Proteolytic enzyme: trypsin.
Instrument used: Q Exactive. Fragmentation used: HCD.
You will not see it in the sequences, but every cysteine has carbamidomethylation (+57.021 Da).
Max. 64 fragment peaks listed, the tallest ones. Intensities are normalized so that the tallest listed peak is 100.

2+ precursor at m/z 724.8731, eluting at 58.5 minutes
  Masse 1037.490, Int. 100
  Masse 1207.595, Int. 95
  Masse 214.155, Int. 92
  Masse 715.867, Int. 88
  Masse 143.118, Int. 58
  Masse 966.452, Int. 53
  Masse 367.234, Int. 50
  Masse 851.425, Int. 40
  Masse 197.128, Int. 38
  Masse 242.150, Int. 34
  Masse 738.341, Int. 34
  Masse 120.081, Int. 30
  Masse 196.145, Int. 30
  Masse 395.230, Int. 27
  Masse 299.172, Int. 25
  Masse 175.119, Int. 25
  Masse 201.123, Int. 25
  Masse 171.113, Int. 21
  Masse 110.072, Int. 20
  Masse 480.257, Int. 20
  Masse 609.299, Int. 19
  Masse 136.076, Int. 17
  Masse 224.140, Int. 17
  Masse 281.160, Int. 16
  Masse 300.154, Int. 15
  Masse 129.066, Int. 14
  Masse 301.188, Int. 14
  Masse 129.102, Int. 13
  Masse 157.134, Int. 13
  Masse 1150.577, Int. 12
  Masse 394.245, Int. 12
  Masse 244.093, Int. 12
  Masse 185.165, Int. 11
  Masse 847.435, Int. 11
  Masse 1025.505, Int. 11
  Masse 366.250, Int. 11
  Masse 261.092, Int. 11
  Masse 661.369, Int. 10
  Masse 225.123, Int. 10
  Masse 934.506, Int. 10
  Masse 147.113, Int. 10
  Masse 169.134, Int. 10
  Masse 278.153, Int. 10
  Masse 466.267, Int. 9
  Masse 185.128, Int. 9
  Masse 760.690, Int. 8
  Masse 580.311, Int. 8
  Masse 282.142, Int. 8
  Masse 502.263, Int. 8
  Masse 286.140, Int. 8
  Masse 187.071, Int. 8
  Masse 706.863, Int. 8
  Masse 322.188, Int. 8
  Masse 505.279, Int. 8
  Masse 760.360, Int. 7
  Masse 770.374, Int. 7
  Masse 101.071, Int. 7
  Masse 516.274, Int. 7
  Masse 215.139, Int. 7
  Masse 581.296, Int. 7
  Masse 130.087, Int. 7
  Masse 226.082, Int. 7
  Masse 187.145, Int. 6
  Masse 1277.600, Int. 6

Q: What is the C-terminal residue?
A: R, that is, arginine.

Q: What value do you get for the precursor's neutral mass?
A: It comes to 1447.732 Da, via (m/z − 1.00728) × 2.

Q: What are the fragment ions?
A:
m/z 175.119: y(1) +R
m/z 322.188: y(2) +F
m/z 480.257: y(4) +SA
m/z 609.299: y(5) +E
m/z 738.341: y(6) +E
m/z 851.425: y(7) +I
m/z 966.452: y(8) +D
m/z 1037.490: y(9) +A
m/z 1150.577: y(10) +I
m/z 1207.595: y(11) +G
m/z 242.150: b(2) +QI
m/z 299.172: b(3) +G
m/z 224.140: b(2)-H2O
m/z 225.123: b(2)-NH3
m/z 281.160: b(3)-H2O
m/z 282.142: b(3)-NH3
m/z 394.245: b(4)-H2O
m/z 395.230: b(4)-NH3
m/z 466.267: b(5)-NH3
m/z 580.311: b(6)-H2O
m/z 581.296: b(6)-NH3
m/z 101.071: a(1)
m/z 214.155: a(2)
m/z 715.867: precursor-H2O++
m/z 143.118: IG-CO internal
m/z 157.134: IA-CO internal
m/z 171.113: IG internal
m/z 185.128: IA internal
m/z 187.071: AD internal
m/z 300.154: IAD internal
m/z 120.081: immonium F

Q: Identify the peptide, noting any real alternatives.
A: QIGIADIEESAFR
Confidence: very high
Alternatives: none found

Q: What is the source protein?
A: GCS light chain (PSYICH_LOCUS11870, A0A9P0D6B0), residues 156 to 168.

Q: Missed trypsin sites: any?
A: None present.